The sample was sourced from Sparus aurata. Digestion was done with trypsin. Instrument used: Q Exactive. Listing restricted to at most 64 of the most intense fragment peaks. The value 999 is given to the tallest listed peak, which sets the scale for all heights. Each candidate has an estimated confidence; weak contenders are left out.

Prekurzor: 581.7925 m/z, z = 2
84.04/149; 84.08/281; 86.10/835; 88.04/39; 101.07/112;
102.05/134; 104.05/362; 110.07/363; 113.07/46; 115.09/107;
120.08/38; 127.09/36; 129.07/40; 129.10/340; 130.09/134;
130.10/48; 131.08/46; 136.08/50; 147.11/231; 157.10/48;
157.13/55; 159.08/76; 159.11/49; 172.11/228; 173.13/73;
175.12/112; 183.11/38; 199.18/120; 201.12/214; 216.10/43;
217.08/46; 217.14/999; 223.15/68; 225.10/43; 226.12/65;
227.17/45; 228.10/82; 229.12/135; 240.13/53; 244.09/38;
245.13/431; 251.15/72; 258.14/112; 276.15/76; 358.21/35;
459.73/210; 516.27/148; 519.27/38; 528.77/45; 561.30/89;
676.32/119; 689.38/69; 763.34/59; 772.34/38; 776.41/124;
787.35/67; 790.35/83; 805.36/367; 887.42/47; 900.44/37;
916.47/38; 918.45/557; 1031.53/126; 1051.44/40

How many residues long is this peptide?
9 amino acid residues.

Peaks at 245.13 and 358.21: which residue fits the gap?
Difference 113.08, in line with leucine or isoleucine (L/I) (residue mass 113.08).

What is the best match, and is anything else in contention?
MLIEDREEK (99%)

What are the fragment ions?
84.04	imm E-18
84.08	imm K-17
86.10	imm L/I
88.04	imm D
102.05	imm E
104.05	imm M
129.10	y1-18
130.09	y1-17
147.11	y1
199.18	internal-LI-28
217.14	a2
227.17	internal-LI
245.13	b2
258.14	y2-18
276.15	y2
358.21	b3
459.73	y7^2
516.27	y8^2
561.30	y4
676.32	y5
787.35	y6-18
805.36	y6
887.42	b7
900.44	y7-18
918.45	y7
1031.53	y8

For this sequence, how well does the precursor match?
The deviation from the calculated m/z of 581.7923 is +0.4 ppm.